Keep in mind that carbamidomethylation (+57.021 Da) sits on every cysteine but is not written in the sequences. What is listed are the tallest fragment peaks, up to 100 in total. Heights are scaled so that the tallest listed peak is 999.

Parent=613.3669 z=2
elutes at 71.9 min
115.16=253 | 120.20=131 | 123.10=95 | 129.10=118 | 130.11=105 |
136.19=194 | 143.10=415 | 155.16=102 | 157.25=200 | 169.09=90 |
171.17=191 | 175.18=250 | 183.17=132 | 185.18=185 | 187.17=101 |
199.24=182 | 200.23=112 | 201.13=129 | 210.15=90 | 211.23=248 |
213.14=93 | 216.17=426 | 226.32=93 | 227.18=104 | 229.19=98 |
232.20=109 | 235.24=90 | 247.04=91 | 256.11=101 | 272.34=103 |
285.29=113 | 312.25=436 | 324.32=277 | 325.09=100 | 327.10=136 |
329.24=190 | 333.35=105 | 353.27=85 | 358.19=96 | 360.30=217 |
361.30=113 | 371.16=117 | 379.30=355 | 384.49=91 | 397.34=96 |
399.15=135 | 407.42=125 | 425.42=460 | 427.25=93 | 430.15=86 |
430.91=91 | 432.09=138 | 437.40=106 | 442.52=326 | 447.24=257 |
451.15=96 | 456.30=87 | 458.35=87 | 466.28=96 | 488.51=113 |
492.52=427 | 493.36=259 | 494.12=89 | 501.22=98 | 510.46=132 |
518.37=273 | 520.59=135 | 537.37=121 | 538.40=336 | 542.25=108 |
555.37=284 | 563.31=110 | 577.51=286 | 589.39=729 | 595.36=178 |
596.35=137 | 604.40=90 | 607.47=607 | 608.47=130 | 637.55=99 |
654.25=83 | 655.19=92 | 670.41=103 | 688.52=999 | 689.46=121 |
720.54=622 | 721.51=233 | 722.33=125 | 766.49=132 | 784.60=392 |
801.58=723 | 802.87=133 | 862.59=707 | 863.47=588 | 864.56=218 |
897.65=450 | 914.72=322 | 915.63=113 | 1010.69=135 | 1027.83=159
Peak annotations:
- 175.18: y1
- 360.30: y4
- 447.24: y5
- 518.37: y6
- 589.39: y7
- 688.52: y8
- 801.58: y9
- 914.72: y10
- 1027.83: y11
- 199.24: b2
- 312.25: b3
- 425.42: b4
- 538.40: b5
- 637.55: b6
- 285.29: y3-H2O
- 407.42: b4-H2O
- 171.17: a2
- 397.34: a4
- 510.46: a5
- 604.40: prec-H2O++
- 689.46: y8 isotope
- 915.63: y10 isotope
Leading candidate: TPLLLVAASGGAR
Reliability: confident
PTMs: none; Calculated monoisotopic mass: 1224.7190 Da; Intensity explained: 31%; Backbone bonds with an ion: 9 of 12; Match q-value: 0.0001; Species: Deinococcus radiodurans; Measured neutral mass: 1224.719 Da

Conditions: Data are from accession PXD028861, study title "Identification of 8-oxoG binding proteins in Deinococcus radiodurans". Sample species: Deinococcus radiodurans R1 = ATCC 13939 = DSM 20539. The digesting enzyme was trypsin. MS2 fragmentation method: HCD. Low-resolution MS/MS; allow 0.5 m/z on fragment masses.